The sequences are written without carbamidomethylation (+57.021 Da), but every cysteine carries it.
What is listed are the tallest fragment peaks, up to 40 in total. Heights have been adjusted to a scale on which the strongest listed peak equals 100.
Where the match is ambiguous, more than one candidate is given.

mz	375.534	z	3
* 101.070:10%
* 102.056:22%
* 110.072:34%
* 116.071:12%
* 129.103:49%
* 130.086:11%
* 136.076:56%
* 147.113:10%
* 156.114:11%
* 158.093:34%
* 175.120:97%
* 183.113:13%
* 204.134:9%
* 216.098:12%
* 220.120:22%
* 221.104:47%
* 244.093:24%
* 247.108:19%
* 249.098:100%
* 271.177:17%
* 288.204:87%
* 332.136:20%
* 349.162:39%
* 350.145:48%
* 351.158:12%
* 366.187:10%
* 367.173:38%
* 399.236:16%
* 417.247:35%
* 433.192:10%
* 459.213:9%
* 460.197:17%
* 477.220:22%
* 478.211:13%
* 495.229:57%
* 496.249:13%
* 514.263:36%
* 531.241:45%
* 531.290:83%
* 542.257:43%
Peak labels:
a1 101.070
imm E 102.056
imm H 110.072
y1-NH3 158.093
y1 175.120
NE-CO internal 216.098
NE internal 244.093
b2-NH3 249.098
y2-NH3 271.177
y2 288.204
b3-H2O 349.162
b3-NH3 350.145
b3 367.173
y3-H2O 399.236
y3 417.247
b4-H2O 477.220
b4 495.229
y4-NH3 514.263
y4 531.290
ID: QHTQVNELR
Estimated probability: 0.99
Could also be: n/a
Molecular formula: C46H77N17O16; Calculated monoisotopic mass: 1123.5734 Da; Explained intensity: 64%; Cleavages seen: 6 of 8; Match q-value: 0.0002; Measured neutral mass: 1123.580 Da; Order not fixed by the main ion series: Q1-T3

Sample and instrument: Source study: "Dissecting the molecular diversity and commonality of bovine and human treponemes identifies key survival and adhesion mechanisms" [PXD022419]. enzyme=trypsin. Data were collected on Q Exactive.